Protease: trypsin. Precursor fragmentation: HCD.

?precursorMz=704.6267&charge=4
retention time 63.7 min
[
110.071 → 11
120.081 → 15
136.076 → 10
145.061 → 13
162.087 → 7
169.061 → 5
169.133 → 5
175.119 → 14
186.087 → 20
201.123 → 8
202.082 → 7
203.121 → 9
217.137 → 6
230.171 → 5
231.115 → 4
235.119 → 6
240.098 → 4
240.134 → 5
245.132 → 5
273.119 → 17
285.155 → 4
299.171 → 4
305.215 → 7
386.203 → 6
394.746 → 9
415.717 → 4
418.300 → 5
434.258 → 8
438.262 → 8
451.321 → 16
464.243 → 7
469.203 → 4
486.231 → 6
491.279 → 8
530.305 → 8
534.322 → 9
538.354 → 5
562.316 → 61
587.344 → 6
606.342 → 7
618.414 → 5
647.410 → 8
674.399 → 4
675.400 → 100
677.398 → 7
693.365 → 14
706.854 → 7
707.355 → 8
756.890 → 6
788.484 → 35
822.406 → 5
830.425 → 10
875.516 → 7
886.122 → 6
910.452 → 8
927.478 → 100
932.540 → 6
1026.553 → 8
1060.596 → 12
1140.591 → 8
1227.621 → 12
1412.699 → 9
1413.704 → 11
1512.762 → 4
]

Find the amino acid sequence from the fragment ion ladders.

The 4+ precursor ion, m/z 704.6267, has neutral mass 2814.478 Da.

Beginning at water plus a proton (19.018), read the y ions from the C-terminus:
y1 175.119: +156.101 = R
y 530.305: +355.186 = residues not identified by this step
y 693.365: +163.060 = Y
y 830.425: +137.060 = H
y 927.478: +97.053 = P
y 1026.553: +99.075 = V
y 1140.591: +114.038 = N
y 1227.621: +87.030 = S
y 1412.699: +185.078 = possibly A + N, or G + Q (order not shown)
Between the last y ion and the whole peptide (MH+): 1402.79 = residues not identified by this step

In the b series, reading runs from the N-terminus and begins at a proton (1.007):
b1 434.258: +433.251 = E with the terminal +304.21
b2 491.279: +57.021 = G
b3 562.316: +71.037 = A
b4 675.400: +113.084 = L/I
b5 788.484: +113.084 = L/I
b6 875.516: +87.032 = S
b7 932.540: +57.024 = G
b8 1060.596: +128.056 = Q

b 1060.596 plus y 1412.699 differs from the neutral mass plus two protons by 343.20 = residues not identified by this step

These singly charged ions give only part of the sequence: [+304.2071]-EGALLSGQ<343.20><185.078>SNVPHY<355.186>R. Mass does not tell L from I, so L stands for either.

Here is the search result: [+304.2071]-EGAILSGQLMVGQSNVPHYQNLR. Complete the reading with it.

LMV accounts for the 343.20 gap (calc. 343.193).
GQ accounts for the 185.078 gap (calc. 185.080).
QNL accounts for the 355.186 gap (calc. 355.186).
Peptide mass: 2814.477 Da (calculated).

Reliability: almost certain, 99%
Fragment ions: 927.478 y7; 675.400 b4; 562.316 b3; 788.484 b5; 186.087 internal-GQ; 273.119 internal-SGQ; 175.119 y1; 693.365 y5; 145.061 internal-SG; 1227.621 y10; 1060.596 b8; 110.071 Imm-H; 1413.704 y12 13C; 136.076 Imm-Y; 830.425 y6; 203.121 internal-MV-CO; 534.322 a3; 1412.699 y12; 530.305 y4; 491.279 b2; 910.452 y7-NH3; 1140.591 y9; 707.355 y12++ 13C; 201.123 internal-LS; 434.258 b1; 1026.553 y8; 464.243 y7++; 305.215 intact tag; 875.516 b6; 202.082 internal-SN; 706.854 y12++; 386.203 internal-LSGQ; 932.540 b7; 235.119 internal-PH; 217.137 internal-LM-CO; 245.132 internal-LM; 299.171 internal-GQL; 285.155 internal-VGQ; 231.115 internal-MV; 415.717 y6++